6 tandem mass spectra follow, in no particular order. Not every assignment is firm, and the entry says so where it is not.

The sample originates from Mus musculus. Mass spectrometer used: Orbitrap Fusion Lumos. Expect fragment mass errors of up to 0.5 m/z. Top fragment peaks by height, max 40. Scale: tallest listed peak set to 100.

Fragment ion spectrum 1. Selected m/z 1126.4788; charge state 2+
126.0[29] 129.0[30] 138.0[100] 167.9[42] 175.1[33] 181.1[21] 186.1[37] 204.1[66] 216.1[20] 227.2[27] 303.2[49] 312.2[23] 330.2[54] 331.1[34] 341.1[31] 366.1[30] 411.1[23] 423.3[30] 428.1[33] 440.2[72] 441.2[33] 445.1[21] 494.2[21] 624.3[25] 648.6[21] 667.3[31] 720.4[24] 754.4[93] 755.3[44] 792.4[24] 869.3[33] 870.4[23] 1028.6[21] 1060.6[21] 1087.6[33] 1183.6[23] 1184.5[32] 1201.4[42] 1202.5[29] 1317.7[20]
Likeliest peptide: unassigned

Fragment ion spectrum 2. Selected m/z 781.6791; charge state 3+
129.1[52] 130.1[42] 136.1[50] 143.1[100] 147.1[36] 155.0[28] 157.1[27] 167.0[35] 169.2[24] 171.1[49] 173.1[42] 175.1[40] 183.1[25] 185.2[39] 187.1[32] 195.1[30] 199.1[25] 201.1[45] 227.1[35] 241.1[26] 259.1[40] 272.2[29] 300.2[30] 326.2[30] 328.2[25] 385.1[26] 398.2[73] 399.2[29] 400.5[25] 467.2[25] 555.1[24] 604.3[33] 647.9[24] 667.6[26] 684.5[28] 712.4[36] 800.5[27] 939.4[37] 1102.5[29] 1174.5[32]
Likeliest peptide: not identified

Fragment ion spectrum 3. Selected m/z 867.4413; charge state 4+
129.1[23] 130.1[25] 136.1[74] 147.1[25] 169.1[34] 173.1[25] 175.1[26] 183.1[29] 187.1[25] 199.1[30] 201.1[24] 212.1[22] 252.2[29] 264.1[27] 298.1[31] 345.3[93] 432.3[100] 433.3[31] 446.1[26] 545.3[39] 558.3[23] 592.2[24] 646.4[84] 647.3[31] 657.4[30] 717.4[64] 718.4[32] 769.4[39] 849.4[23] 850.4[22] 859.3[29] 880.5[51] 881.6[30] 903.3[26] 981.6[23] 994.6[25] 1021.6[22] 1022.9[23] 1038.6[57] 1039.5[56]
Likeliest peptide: none found

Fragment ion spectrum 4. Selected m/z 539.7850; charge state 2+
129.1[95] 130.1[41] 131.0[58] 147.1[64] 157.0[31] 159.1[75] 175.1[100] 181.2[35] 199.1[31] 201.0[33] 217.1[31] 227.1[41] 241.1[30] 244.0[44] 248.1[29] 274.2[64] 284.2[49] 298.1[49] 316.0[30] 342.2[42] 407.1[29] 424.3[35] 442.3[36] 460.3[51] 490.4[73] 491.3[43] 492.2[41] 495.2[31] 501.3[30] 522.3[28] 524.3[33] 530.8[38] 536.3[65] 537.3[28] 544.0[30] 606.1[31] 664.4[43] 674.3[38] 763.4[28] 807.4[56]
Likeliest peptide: VSGVAPT(+79.97)LVR (uncertain) or VS(+79.97)GVAPTLVR (outside chance)
Positional isomers that this scan does not fully resolve.
Peaks accounted for (top candidate): 159.1 [a2], 175.1 [y1], 244.0 [b3], 274.2 [y2], 530.8 [parent-18(2+)]

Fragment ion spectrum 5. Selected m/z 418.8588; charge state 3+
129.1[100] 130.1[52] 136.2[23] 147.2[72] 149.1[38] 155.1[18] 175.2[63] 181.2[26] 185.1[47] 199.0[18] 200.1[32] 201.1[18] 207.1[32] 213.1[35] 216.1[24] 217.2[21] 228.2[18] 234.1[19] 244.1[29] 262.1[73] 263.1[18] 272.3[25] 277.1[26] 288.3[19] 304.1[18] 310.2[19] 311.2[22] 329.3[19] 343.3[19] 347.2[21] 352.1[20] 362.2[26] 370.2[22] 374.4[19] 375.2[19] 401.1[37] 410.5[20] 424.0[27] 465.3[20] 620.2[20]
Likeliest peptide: NLT(+79.97)PEEESKK (secure)
Elemental formula: C49H84N13O23P
Protein match: Phosphatase and actin regulator 4 (Phactr4, Q501J7)
Location: 132-141
Protein's organism: Mus musculus
Residues the ladder does not order: N1-L2, P4-E5, S8-K9
Peaks accounted for: 129.1 [y1-18], 147.2 [y1], 200.1 [a2], 228.2 [b2], 343.3 [y8(3+)], 362.2 [y3], 424.0 [y7(2+)], 465.3 [y8-98(2+)], 620.2 [y5]

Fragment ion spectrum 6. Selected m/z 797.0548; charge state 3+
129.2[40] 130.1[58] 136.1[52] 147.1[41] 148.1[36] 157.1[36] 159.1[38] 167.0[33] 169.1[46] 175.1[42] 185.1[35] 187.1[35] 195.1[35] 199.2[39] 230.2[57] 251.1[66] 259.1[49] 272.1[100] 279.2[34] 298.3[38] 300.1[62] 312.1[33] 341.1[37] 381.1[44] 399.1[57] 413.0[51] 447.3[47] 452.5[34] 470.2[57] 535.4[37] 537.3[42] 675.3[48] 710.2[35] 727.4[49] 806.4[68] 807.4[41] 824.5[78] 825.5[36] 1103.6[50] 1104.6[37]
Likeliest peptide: none found